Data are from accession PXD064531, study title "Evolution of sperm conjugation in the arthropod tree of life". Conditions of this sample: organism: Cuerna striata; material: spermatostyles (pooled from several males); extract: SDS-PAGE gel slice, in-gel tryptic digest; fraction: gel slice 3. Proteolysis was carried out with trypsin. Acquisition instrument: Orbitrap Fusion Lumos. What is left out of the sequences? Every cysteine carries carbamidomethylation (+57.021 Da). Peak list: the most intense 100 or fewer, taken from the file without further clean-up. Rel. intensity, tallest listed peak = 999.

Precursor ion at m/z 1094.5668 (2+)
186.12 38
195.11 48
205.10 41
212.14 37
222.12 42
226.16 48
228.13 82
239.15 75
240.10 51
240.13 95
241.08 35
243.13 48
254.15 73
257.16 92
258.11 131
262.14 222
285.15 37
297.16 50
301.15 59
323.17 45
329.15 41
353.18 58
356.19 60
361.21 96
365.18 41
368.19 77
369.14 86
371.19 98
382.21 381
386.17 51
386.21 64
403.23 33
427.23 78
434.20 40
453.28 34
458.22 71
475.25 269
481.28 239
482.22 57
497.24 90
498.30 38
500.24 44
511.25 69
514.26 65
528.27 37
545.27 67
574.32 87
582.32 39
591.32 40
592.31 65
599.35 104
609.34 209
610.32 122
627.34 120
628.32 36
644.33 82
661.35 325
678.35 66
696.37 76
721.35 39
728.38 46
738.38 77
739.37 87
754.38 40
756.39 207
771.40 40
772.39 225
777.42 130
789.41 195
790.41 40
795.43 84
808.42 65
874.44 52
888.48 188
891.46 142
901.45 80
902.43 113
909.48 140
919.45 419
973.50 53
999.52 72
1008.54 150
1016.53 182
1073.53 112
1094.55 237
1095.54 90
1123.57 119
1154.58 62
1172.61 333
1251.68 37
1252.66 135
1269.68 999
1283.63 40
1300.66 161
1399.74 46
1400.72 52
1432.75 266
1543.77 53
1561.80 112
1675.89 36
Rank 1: KQEQLEYPGVQVQSVNVDK
Posterior probability: 99%
Modified residues: none
Precursor error: +0.9 ppm
Cleavages seen: 15 of 18
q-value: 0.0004
Termini: one end was not made by the enzyme
Identified fragments:
  262.14 y2
  361.21 y3
  475.25 y4
  574.32 y5
  661.35 y6
  789.41 y7
  888.48 y8
  1016.53 y9
  1269.68 y12
  1432.75 y13
  1561.80 y14
  257.16 b2
  386.21 b3
  514.26 b4
  627.34 b5
  756.39 b6
  919.45 b7
  1073.53 b9
  1172.61 b10
  1300.66 b11
  1399.74 b12
  458.22 y4-NH3
  644.33 y6-NH3
  771.40 y7-H2O
  772.39 y7-NH3
  999.52 y9-NH3
  1251.68 y12-H2O
  1252.66 y12-NH3
  1543.77 y14-H2O
  239.15 b2-H2O
  240.13 b2-NH3
  368.19 b3-H2O
  497.24 b4-NH3
  609.34 b5-H2O
  610.32 b5-NH3
  738.38 b6-H2O
  739.37 b6-NH3
  901.45 b7-H2O
  902.43 b7-NH3
  528.27 b9-H2O(2+)
  1154.58 b10-H2O
  1283.63 b11-NH3
  599.35 a5
  891.46 a7
  228.13 int. VQ
  240.10 int. QE-H2O
  243.13 int. LE
  254.15 int. PGV
  258.11 int. QE
  285.15 int. GVQ
  301.15 int. SVN
  329.15 int. NVD
  353.18 int. EQL-H2O
  356.19 int. QVQ
  371.19 int. EQL
  382.21 int. PGVQ
  386.17 int. QEQ
  481.28 int. PGVQV
  790.41 y7 isotope